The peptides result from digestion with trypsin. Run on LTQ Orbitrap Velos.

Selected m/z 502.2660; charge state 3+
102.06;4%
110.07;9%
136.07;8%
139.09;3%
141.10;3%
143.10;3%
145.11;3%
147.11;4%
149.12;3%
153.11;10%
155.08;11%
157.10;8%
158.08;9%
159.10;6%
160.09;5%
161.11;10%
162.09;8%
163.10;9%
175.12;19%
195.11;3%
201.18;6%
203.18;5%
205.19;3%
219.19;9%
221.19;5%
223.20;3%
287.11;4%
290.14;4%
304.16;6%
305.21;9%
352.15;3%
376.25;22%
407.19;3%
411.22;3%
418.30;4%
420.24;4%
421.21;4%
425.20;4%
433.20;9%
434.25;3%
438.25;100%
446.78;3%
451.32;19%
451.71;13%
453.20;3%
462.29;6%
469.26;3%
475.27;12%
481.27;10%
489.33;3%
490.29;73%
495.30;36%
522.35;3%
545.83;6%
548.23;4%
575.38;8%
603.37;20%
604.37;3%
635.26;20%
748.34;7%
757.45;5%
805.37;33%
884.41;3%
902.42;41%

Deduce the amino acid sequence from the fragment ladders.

The precursor's neutral mass is 1503.776 Da, given m/z 502.2660 and charge 3+.

y ions: C-terminus first, starting mass water plus a proton (19.018):
y1 175.12: +156.10 = R
y2 304.16: +129.04 = E
y3 433.20: +129.04 = E
y4 548.23: +115.03 = D
y5 635.26: +87.03 = S
y6 748.34: +113.08 = L/I
y7 805.37: +57.03 = G
y8 902.42: +97.05 = P
Remaining mass between the last y ion and MH+: 602.36 = a gap, not read here

b series, reading in from the N-terminus, initial value a proton (1.007):
b1 376.25: +375.24 = A with the terminal +304.21
b2 490.29: +114.04 = N
b3 603.37: +113.08 = L/I
b5 757.45: +154.08 = a gap consistent with G + P

The peptide in the match is [iTRAQ8plex]-ANLPGLSDEER, at 1503.784 Da by calculation. The steps do not tell L from I, so the letters chosen there are not shown by the ladders.

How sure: 99%
Assignments:
y(1)	175.12
y(2)	304.16
y(3)	433.20
y(4)	548.23
y(5)	635.26
y(6)	748.34
y(7)	805.37
y(8)	902.42
y(8)^2+	451.71
b(1)	376.25
b(2)	490.29
b(3)	603.37
b(5)	757.45
y(8)-18	884.41
a(2)	462.29
a(3)	575.38
int(PG)	155.08
immonium E	102.06